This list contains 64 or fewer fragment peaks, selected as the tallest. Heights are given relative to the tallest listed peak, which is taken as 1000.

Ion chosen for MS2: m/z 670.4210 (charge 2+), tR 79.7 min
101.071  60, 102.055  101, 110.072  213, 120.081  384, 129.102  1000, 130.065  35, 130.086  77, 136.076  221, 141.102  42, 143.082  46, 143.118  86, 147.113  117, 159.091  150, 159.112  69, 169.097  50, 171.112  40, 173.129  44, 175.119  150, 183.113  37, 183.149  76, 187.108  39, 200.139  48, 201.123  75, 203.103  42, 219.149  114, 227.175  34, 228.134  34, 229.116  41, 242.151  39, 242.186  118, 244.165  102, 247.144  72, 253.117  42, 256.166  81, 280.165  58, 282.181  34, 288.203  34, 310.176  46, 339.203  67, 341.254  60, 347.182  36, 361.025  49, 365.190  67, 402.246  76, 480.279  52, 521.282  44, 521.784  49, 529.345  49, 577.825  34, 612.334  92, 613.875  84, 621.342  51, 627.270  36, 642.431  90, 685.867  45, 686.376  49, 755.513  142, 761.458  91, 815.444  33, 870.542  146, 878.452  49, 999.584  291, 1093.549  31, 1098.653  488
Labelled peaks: 175.119 = y1 +R | 288.203 = y2 +I | 529.345 = y4 +QI | 642.431 = y5 +L | 755.513 = y6 +I | 870.542 = y7 +D | 999.584 = y8 +E | 1098.653 = y9 +V | 613.875 = y10^2 +K | 242.186 = b2 +IK | 341.254 = b3 +V | 101.071 = imm. Q | 102.055 = imm. E
Leading candidate: IKVEDILQIIR
Confidence: 99%
Modified residues: none
Bonds covered: 9 of 10
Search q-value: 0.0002
Order not fixed by the main ion series: Q8-I9

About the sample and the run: Sample from Drosophila melanogaster. The sample was digested using trypsin. Spectra were acquired by HCD fragmentation; the instrument was Q Exactive.